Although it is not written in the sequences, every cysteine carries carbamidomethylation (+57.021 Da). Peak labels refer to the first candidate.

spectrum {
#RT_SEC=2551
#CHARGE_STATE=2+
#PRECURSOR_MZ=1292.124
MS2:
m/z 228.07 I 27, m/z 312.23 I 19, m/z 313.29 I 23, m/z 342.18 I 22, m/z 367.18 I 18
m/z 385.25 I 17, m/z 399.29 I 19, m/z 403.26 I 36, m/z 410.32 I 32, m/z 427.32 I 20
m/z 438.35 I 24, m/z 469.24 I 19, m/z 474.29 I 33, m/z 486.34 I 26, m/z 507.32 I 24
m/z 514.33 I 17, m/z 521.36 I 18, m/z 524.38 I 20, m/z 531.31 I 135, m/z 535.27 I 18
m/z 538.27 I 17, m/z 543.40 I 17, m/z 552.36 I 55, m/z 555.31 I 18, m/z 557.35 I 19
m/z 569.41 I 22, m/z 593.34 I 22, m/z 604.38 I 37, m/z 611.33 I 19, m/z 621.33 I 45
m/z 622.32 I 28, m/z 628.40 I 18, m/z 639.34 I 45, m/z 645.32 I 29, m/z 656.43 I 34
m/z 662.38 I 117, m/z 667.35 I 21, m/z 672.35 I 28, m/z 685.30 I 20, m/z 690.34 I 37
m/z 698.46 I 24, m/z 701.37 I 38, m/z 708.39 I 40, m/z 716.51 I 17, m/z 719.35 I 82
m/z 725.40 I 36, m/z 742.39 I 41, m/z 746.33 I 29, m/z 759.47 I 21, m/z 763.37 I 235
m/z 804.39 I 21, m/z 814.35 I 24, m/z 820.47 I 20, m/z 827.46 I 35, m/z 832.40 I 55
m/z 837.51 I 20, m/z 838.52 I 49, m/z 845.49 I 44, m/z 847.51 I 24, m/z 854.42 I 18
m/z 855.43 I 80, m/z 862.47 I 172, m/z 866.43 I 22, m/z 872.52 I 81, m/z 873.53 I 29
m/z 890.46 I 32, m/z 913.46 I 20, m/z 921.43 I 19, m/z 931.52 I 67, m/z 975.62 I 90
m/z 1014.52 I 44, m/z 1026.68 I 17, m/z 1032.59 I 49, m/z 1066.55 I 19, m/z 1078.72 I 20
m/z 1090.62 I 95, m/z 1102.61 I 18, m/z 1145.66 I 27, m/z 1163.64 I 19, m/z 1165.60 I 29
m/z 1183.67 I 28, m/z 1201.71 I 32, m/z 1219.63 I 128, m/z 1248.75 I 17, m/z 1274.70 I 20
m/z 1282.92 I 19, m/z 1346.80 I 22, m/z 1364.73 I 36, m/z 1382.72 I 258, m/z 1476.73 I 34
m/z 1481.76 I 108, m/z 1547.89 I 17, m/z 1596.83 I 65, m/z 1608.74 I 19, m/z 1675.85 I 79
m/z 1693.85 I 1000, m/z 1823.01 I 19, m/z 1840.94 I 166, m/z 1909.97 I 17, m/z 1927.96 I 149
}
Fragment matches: 1693.85 y16, 1382.72 y13, 763.37 y8, 862.47 y9, 1840.94 y17, 1927.96 y18, 531.31 y6, 1219.63 y12, 662.38 y7, 1481.76 y14, 1090.62 y11, 975.62 y10, 872.52 b9-18, 1675.85 y16-18, 1596.83 y15, 552.36 b6-17, 639.34 b7-17, 845.49 y9-17, 403.26 y4, 725.40 b8-18, 1476.73 b14-17, 656.43 b7, 474.29 y5, 890.46 b9, 746.33 y8-17, 645.32 y7-17, 1183.67 b12-18, 228.07 b3, 438.35 b5-17, 847.51 y16^2, 313.29 a4, 569.41 b6, 1346.80 b13-18, 427.32 a5, 1608.74 b15, 1102.61 b11, 1909.97 y18-18
Best candidate: GLGLNNSSFPDVYEDIVTMGANAAK
Match confidence: 0.99

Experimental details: Sample conditions: run type: fraction series; organism: Candidatus Nanohaloarchaeum antarcticus with Halorubrum lacusprofundi (enrichment co-culture); material: cells (whole cell protein extract); extract: SDS-PAGE gel slice, in-gel trypsin digest; fraction: gel slice 52-95 kDa. Digest: trypsin. Instrument of acquisition: Orbitrap Fusion Lumos. Fragment masses are of low resolution, good to about 0.5 m/z.